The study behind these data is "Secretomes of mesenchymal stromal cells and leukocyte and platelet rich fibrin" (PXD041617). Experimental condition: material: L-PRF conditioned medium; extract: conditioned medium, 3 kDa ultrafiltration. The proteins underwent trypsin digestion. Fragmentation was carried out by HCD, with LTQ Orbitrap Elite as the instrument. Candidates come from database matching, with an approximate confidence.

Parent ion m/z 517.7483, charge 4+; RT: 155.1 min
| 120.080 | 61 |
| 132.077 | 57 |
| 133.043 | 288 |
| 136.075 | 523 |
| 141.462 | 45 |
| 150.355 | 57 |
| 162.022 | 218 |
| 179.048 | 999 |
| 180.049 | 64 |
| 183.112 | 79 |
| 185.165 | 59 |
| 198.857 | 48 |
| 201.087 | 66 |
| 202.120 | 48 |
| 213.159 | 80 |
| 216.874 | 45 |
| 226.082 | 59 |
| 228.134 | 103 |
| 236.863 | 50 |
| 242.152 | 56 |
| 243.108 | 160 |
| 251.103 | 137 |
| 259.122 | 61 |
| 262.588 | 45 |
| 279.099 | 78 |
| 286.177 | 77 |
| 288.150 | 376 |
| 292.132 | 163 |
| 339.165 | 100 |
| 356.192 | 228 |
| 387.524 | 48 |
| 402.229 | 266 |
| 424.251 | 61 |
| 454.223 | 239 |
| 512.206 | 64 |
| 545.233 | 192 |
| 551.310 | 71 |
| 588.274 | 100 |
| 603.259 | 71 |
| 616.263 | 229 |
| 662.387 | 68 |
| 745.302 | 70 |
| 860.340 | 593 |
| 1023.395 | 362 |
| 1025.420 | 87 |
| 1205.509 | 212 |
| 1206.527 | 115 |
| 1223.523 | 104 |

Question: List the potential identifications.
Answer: RMPC(cam)AEDYLSVVLNQLC(cam) (0.99)

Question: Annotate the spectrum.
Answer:
133.043 imm. C(cam)
136.075 imm. Y
179.048 y1
185.165 internal VL-CO
201.087 internal AE
213.159 internal VL
228.134 internal LN
242.152 internal QL
243.108 internal NQ
251.103 internal DY-CO
279.099 internal DY
286.177 internal SVV
288.150 b2
292.132 y2
356.192 internal LNQ
512.206 b8^2
545.233 b4
588.274 a5
603.259 b10-H2O^2
616.263 b5
745.302 b6
860.340 b7
1023.395 b8
1205.509 b10-H2O
1223.523 b10

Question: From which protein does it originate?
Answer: Albumin (ALB, P02768), residues 469 to 485.